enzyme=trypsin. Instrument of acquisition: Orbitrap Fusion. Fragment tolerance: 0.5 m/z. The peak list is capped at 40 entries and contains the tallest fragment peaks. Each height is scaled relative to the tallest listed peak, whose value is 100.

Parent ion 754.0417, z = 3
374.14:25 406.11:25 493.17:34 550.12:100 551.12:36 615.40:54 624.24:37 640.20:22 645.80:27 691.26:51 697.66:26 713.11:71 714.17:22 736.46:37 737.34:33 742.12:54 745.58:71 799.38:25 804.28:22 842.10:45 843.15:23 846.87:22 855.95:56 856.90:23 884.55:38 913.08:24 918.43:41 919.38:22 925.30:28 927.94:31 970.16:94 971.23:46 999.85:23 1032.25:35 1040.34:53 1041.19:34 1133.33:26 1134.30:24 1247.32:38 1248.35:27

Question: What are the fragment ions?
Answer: [(406.11, "y4"), (493.17, "y5 +S"), (550.12, "y6 +G"), (713.11, "y7 +Y"), (842.10, "y8 +E"), (913.08, "y9 +A"), (970.16, "y10 +G"), (691.26, "y14 2+"), (799.38, "y16 2+ +DT"), (645.80, "b12 2+"), (855.95, "b16 2+"), (884.55, "b17 2+ +G"), (927.94, "b18 2+ +S"), (999.85, "b20 2+ +GS"), (714.17, "y7 iso1"), (843.15, "y8 iso1"), (971.23, "y10 iso1")]

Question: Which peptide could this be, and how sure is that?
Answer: YKDSGLDTIILAGAEYGSGSSR (confidence 0.99)